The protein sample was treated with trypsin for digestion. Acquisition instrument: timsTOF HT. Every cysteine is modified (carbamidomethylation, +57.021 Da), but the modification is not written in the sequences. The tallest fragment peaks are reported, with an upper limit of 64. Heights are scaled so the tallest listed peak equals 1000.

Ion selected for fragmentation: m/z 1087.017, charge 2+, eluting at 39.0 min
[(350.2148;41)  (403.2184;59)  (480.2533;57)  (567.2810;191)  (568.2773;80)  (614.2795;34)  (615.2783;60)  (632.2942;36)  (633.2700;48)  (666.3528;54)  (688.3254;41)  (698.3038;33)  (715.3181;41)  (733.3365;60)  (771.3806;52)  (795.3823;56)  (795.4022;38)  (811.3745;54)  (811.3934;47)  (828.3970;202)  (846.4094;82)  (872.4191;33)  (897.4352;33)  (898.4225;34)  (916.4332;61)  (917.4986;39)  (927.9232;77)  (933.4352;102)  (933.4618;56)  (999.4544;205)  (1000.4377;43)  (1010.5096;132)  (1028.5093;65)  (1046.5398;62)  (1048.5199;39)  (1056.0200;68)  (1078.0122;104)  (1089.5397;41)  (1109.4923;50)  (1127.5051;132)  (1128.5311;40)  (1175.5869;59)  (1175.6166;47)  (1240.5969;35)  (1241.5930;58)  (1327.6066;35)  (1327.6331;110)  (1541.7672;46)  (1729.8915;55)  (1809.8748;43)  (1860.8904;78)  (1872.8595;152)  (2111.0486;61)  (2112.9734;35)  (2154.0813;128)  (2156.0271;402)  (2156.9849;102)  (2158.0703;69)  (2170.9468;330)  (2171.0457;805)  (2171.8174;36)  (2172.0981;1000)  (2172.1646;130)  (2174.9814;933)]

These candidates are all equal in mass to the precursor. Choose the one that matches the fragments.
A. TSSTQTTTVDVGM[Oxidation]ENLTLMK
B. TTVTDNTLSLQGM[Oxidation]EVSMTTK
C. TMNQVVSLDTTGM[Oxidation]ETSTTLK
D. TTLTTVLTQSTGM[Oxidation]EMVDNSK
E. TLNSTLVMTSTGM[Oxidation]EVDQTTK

B, peptide TTVTDNTLSLQGM[Oxidation]EVSMTTK.

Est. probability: 0.99
Identified fragments: y9 at 999.45 | y15²⁺ at 828.40 | y5 at 567.28 | y10 at 1127.51 | y12 at 1327.63 | precursor-H2O²⁺ at 1078.01 | b8 at 846.41 | y17-NH3²⁺ at 927.92 | b10-H2O at 1028.51 | b10 at 1046.54 | b9-NH3 at 916.43 | b7 at 733.34 | b4 at 403.22 | y4 at 480.25 | b9 at 933.46 | y7 at 795.38 | y6 at 666.35 | y14²⁺ at 771.38 | y10-H2O at 1109.49 | y14 at 1541.77 | b7-H2O at 715.32 | b6 at 632.29 | y11 at 1240.60 | b6-H2O at 614.28